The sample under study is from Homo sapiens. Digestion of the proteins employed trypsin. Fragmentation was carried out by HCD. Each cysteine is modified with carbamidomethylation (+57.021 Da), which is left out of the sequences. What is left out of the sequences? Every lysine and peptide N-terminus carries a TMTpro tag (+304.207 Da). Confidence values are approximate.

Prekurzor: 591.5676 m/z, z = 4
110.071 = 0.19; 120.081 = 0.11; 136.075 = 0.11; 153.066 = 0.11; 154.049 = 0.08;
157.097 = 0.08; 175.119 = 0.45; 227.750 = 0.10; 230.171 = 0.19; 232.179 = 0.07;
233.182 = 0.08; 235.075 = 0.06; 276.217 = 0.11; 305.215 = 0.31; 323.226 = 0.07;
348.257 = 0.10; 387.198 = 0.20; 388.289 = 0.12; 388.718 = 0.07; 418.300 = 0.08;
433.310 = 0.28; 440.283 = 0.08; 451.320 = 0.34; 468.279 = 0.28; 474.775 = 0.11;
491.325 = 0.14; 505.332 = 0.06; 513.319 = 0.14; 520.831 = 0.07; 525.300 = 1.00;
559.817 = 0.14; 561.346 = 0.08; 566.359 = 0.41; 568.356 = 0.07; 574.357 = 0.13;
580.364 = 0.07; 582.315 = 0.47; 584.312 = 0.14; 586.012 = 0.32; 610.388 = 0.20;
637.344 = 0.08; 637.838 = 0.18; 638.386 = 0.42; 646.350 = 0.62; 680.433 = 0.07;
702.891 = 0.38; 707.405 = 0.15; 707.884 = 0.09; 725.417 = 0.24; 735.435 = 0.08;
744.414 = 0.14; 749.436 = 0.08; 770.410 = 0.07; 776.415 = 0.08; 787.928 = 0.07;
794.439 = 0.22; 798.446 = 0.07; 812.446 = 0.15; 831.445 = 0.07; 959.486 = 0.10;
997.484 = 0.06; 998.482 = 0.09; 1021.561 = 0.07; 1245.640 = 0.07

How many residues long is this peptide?
It has 15 residues.

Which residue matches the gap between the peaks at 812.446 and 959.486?
Subtraction gives 147.040, which matches the residue mass of methionine (M) with oxidation (147.035).

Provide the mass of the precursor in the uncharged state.
2362.241 Da; that is (m/z − 1.00728) times 4.

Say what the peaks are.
{"175.119": "y1", "387.198": "y3", "474.775": "y5²⁺", "582.315": "y7²⁺", "646.350": "y8²⁺", "702.891": "y9²⁺", "776.415": "y10²⁺", "468.279": "b1", "525.300": "b2", "638.386": "b3", "725.417": "b4", "812.446": "b5", "959.486": "b6", "637.344": "y8-H2O²⁺", "637.838": "y8-NH3²⁺", "744.414": "y10-CH4SO²⁺", "707.405": "b4-H2O", "794.439": "b5-H2O", "440.283": "a1", "610.388": "a3", "235.075": "int SM[+15.9949]", "136.075": "Imm-Y", "305.215": "tag ion"}

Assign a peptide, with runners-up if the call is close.
YGISSM[+15.9949]IQSQEKPDR (0.99)

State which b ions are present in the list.
b1, b2, b3, b4, b5 and b6.